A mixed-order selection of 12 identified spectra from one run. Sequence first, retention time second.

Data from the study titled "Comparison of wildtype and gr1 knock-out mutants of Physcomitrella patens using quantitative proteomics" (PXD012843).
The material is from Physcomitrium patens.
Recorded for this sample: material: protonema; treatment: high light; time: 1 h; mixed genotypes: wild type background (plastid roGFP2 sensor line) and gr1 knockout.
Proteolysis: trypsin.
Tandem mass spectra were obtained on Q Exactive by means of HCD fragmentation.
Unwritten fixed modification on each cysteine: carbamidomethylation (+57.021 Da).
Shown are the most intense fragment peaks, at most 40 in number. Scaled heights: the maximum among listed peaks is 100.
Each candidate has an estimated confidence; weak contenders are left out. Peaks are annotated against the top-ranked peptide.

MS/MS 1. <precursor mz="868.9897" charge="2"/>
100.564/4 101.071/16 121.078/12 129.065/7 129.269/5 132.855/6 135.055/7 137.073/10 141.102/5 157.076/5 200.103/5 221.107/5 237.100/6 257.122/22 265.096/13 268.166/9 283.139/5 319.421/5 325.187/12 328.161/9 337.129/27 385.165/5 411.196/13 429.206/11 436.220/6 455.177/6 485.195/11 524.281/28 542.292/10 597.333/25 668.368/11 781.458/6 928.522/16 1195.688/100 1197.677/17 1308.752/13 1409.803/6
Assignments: 597.333 y5, 668.368 y6 +A, 781.458 y7 +L, 928.522 y8 +F, 1195.688 y11 +PAV, 1308.752 y12 +L, 1409.803 y13 +T, 129.065 b2 +GA, 257.122 b3 +Q, 328.161 b4 +A, 429.206 b5 +T, 542.292 b6 +L, 411.196 b5-H2O, 524.281 b6-H2O, 101.071 a2, 200.103 internal AQ, 268.166 internal PAV
Top candidate: GAQATLPAVFLAPIRPD
Certainty: confident
Not ruled out: -
Elution time: 172.1 minutes

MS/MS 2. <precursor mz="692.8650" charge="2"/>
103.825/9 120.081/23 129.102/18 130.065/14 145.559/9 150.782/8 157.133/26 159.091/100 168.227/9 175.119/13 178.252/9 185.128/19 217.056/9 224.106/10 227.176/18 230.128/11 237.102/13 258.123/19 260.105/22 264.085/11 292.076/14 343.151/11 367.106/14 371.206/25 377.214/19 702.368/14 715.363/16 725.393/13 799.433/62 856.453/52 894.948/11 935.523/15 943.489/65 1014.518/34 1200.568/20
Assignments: 175.119 y1 +R, 377.214 y3 +TT, 702.368 y6 +PID, 799.433 y7 +P, 856.453 y8 +G, 943.489 y9 +S, 1014.518 y10 +A, 185.128 b2 +AI, 371.206 b3 +W, 157.133 a2, 230.128 internal WA-CO, 258.123 internal WA, 159.091 immonium W
Top candidate: AIWASGPPIDTTR
Certainty: confident
Not ruled out: -
Elution time: 129.4 minutes

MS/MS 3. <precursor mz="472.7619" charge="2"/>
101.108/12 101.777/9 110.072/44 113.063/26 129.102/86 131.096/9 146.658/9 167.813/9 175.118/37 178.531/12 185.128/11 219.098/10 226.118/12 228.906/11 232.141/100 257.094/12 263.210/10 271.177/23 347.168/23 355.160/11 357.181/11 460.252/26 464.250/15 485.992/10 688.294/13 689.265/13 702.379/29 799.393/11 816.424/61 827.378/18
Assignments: 175.118 y1 +R, 232.141 y2 +G, 347.168 y3 +N(deam), 460.252 y4 +I, 702.379 y6 +EI, 816.424 y7 +N, 799.393 y7-NH3, 226.118 b2-NH3, 355.160 b3-NH3, 101.108 a1, 464.250 parent-NH3²⁺
Top candidate: KNEIIN(deam)GR
Certainty: confident
Not ruled out: -
Elution time: 33.0 minutes

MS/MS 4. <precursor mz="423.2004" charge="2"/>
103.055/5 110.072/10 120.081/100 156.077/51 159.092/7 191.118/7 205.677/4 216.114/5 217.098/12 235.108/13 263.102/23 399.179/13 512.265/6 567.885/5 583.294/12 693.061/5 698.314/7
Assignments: 156.077 y1 +H, 399.179 y3 +GW, 512.265 y4 +L, 583.294 y5 +A, 698.314 y6 +D, 263.102 b2 +FD, 235.108 a2, 110.072 immonium H, 120.081 immonium F, 159.092 immonium W
Top candidate: FDALGWH
Certainty: confident
Not ruled out: -
Elution time: 129.5 minutes

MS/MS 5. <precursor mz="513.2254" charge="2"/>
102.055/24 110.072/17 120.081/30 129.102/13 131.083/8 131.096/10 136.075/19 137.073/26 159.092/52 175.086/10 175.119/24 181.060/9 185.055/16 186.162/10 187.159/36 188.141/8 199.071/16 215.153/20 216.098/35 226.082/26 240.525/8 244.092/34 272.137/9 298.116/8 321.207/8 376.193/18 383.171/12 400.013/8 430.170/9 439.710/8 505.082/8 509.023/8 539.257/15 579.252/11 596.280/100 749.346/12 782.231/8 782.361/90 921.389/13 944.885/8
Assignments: 175.119 y1 +R, 376.193 y3 +SN, 539.257 y4 +Y, 596.280 y5 +G, 782.361 y6 +W, 244.092 b2 +NE, 430.170 b3 +W, 272.137 y2-NH3, 579.252 y5-NH3, 383.171 y6-NH3²⁺, 226.082 b2-H2O, 216.098 a2, 102.055 immonium E, 136.075 immonium Y, 159.092 immonium W
Top candidate: NEWGYSNR
Certainty: confident
Not ruled out: -
Elution time: 60.2 minutes

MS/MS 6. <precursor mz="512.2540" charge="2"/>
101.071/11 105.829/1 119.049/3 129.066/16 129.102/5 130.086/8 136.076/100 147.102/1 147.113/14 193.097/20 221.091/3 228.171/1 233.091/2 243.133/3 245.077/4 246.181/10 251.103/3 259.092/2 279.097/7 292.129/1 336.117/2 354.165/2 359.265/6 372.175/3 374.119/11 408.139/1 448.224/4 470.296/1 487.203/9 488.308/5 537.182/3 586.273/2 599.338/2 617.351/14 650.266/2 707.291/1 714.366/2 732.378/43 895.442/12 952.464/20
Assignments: 147.113 y1 +K, 246.181 y2 +V, 359.265 y3 +L, 488.308 y4 +E, 617.351 y5 +E, 732.378 y6 +D, 895.442 y7 +Y, 448.224 y7²⁺, 952.464 y8 +G, 129.066 b2 +AG, 292.129 b3 +Y, 129.102 y1-H2O, 130.086 y1-NH3, 228.171 y2-H2O, 470.296 y4-H2O, 599.338 y5-H2O, 714.366 y6-H2O, 101.071 a2, 193.097 internal GY-CO, 221.091 internal GY, 243.133 internal EL, 245.077 internal DE, 251.103 internal YD-CO, 259.092 internal EE, 279.097 internal YD, 336.117 internal GYD, 354.165 internal EEL-H2O, 372.175 internal EEL, 374.119 internal DEE, 408.139 internal YDE, 487.203 internal DEEL, 537.182 internal YDEE, 136.076 immonium Y
Top candidate: AGYDEELVK
Certainty: confident
Not ruled out: -
Elution time: 79.3 minutes

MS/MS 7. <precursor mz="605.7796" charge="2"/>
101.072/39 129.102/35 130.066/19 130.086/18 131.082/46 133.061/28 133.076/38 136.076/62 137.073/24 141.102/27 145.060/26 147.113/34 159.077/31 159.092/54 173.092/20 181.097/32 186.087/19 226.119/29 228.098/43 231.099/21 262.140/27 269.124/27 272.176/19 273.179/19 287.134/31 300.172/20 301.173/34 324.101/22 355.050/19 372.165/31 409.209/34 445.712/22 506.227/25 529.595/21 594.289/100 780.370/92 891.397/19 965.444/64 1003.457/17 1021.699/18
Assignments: 147.113 y1 +K, 262.140 y2 +D, 409.209 y3 +F, 594.289 y5 +GQ, 780.370 y6 +W, 965.444 y8 +GQ, 145.060 b2 +GS, 129.102 y1-H2O, 130.086 y1-NH3, 891.397 y7-NH3, 445.712 y7-H2O²⁺, 228.098 b3-H2O, 131.082 internal TG-CO, 159.077 internal TG, 186.087 internal GQ, 269.124 internal TGQ-H2O, 287.134 internal TGQ, 372.165 internal GQW, 101.072 immonium Q, 159.092 immonium W
Top candidate: GSTGQWGQFDK
Certainty: confident
Not ruled out: -
Elution time: 85.3 minutes

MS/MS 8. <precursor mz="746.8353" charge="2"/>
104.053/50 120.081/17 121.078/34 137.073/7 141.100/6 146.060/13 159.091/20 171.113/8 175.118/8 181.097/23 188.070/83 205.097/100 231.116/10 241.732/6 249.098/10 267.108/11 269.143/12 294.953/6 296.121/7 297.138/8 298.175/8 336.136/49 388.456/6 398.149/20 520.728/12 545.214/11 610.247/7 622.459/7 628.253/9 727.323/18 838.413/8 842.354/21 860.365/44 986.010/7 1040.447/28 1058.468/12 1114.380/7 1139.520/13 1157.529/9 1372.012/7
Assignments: 205.097 y1 +W, 336.136 y2 +M, 267.108 b2 +EH, 398.149 b3 +M, 545.214 b4 +F, 860.365 b7 +TVD, 1058.468 b9 +PT, 1157.529 b10 +V, 249.098 b2-H2O, 628.253 b5-H2O, 727.323 b6-H2O, 842.354 b7-H2O, 1040.447 b9-H2O, 520.728 b9-H2O²⁺, 1139.520 b10-H2O, 231.116 internal VM, 298.175 internal PTV, 104.053 immonium M, 120.081 immonium F, 159.091 immonium W
Top candidate: EHMFTVDPTVMW
Certainty: confident
Not ruled out: -
Elution time: 169.6 minutes

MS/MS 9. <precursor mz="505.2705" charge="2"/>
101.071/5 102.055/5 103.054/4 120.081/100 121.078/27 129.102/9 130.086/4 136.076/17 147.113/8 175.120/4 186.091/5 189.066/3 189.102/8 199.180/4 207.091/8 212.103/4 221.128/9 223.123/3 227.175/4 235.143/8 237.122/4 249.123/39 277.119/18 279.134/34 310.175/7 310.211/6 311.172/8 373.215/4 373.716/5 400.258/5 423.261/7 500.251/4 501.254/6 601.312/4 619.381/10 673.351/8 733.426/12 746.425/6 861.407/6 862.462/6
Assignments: 147.113 y1 +K, 310.175 y2 +Y, 423.261 y3 +L, 619.381 y5 +PV, 733.426 y6 +N, 862.462 y7 +E, 277.119 b2 +FE, 129.102 y1-H2O, 130.086 y1-NH3, 249.123 a2, 212.103 internal NP, 310.211 internal PVL, 311.172 internal NPV, 102.055 immonium E, 120.081 immonium F, 136.076 immonium Y
Top candidate: FENPVLYK
Certainty: confident
Not ruled out: -
Elution time: 104.9 minutes

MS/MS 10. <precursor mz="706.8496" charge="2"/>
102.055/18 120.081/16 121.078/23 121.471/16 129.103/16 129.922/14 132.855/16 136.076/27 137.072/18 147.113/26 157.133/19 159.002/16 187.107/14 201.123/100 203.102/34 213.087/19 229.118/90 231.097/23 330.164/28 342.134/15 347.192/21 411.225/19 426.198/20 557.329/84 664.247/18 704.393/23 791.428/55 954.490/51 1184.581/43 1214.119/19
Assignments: 147.113 y1 +K, 347.192 y3 +AE, 557.329 y5 +PL, 704.393 y6 +F, 791.428 y7 +S, 954.490 y8 +Y, 1184.581 y10 +TE, 229.118 b2 +VE, 330.164 b3 +T, 129.103 y1-H2O, 201.123 a2, 203.102 internal ET-CO, 213.087 internal ET-H2O, 231.097 internal ET, 411.225 internal PLAE, 102.055 immonium E, 120.081 immonium F, 136.076 immonium Y
Top candidate: VETEYSFPLAEK
Certainty: confident
Not ruled out: -
Elution time: 131.0 minutes

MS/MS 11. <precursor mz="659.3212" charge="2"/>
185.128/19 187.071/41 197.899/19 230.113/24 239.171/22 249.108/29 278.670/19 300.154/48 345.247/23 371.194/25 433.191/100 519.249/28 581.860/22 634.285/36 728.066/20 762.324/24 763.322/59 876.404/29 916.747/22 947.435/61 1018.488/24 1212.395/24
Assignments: 519.249 y5, 634.285 y6 +N(deam), 763.322 y7 +E, 876.404 y8 +I, 947.435 y9 +A, 1018.488 y10 +A, 187.071 b2 +GE, 300.154 b3 +I, 371.194 b4 +A, 185.128 internal IA
Top candidate: GEIAAIEN(deam)GEASR
Certainty: confident
Not ruled out: -
Elution time: 79.9 minutes

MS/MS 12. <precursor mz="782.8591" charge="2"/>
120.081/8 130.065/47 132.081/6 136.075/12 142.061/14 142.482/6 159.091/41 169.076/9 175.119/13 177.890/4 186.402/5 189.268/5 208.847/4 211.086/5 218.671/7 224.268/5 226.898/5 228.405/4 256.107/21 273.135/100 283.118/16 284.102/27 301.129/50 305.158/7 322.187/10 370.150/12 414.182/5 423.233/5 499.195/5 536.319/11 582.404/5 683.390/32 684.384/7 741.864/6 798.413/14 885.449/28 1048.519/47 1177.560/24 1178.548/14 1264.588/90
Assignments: 175.119 y1 +R, 322.187 y2 +F, 423.233 y3 +T, 536.319 y4 +L, 683.390 y5 +F, 798.413 y6 +D, 885.449 y7 +S, 1048.519 y8 +Y, 1177.560 y9 +E, 1264.588 y10 +S, 301.129 b2 +NW, 305.158 y2-NH3, 283.118 b2-H2O, 284.102 b2-NH3, 370.150 b3-H2O, 499.195 b4-H2O, 273.135 a2, 120.081 immonium F, 136.075 immonium Y, 159.091 immonium W
Top candidate: NWSEYSDFLTFR
Certainty: confident
Not ruled out: -
Elution time: 167.9 minutes